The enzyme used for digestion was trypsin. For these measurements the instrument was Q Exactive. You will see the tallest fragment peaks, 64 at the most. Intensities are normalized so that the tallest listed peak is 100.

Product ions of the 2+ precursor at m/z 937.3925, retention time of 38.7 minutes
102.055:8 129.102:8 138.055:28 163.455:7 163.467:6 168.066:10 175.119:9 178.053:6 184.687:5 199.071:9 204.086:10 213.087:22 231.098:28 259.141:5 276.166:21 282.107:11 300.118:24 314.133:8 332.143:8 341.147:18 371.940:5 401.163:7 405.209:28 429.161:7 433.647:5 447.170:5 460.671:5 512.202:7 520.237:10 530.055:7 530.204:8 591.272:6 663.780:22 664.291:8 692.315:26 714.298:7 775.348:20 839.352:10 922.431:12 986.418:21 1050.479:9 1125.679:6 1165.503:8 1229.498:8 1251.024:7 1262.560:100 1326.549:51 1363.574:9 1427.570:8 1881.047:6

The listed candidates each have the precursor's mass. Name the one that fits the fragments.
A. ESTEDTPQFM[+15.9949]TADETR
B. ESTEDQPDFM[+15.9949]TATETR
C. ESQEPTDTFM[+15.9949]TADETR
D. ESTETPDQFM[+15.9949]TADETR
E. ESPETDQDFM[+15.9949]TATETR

Candidate D.

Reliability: very strong, 99%
Marked peaks: 1262.560 is y11-CH4SO, 1326.549 is y11, 405.209 is y3, 231.098 is TE internal, 692.315 is y6, 300.118 is b3-H2O, 213.087 is PD internal, 663.780 is y11++, 986.418 is y8, 276.166 is y2, 839.352 is y7, 520.237 is y4, 1050.479 is y9-CH4SO, 175.119 is y1, 199.071 is b2-H2O, 332.143 is TET internal, 1165.503 is y10-CH4SO, 530.204 is b5-H2O, 102.055 is a1, 1229.498 is y10, 314.133 is TPD internal, 714.298 is y12++, 429.161 is b4-H2O, 591.272 is y5, 259.141 is y2-NH3, 447.170 is b4